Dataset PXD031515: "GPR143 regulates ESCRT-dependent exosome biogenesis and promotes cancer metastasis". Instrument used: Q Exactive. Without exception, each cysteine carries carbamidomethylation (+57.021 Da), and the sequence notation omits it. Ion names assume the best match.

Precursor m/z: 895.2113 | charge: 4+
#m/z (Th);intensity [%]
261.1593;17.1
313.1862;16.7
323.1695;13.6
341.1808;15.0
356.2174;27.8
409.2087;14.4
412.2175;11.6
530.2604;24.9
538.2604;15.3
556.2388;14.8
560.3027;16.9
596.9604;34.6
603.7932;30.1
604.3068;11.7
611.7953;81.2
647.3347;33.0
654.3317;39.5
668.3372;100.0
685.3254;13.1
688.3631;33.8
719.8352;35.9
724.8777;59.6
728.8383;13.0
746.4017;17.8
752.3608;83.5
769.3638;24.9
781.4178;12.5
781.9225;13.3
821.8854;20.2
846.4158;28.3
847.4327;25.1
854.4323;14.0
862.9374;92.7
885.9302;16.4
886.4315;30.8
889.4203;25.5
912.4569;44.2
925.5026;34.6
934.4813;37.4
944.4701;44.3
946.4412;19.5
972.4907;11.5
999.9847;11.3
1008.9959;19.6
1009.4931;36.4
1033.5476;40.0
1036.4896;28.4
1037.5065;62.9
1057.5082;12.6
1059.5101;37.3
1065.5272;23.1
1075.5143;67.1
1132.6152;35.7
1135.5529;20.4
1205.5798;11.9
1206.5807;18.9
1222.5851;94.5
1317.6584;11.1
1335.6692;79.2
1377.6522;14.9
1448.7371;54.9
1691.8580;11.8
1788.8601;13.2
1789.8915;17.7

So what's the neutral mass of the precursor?
Multiplying (m/z − 1.00728) by 4 gives a neutral mass of 3576.816 Da.

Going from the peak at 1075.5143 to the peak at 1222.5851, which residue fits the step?
gap=147.0708; residue=phenylalanine (F); residue mass=147.0684

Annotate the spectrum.
  409.2087 y3
  556.2388 y4
  752.3608 y6
  889.4203 y7
  1036.4896 y8
  1135.5529 y9
  1377.6522 y11
  846.4158 y15 2+
  1788.8601 y16
  596.9604 y16 3+
  944.4701 y17 2+
  1008.9959 y18 2+
  862.9374 y31 4+
  912.4569 b9
  1075.5143 b10
  538.2604 b10 2+
  1222.5851 b11
  611.7953 b11 2+
  1335.6692 b12
  668.3372 b12 2+
  1448.7371 b13
  724.8777 b13 2+
  781.4178 b14 2+
  688.3631 y6-CH4SO
  972.4907 y8-CH4SO
  885.9302 y16-H2O 2+
  886.4315 y16-NH3 2+
  999.9847 y18-H2O 2+
  1057.5082 b10-H2O
  1317.6584 b12-H2O
  261.1593 int. FL
  313.1862 int. AAGL
  341.1808 int. VPGS
  356.2174 int. LLE
  412.2175 int. PGSVA
  781.9225 b14 2+ isotope
  1009.4931 y18 2+ isotope
  1789.8915 y16 isotope

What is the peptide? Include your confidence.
{"EYGLHAAGLYFLLLEVPGSVANQVFHPVM[+15.9949]FDK": "very high, 99%"}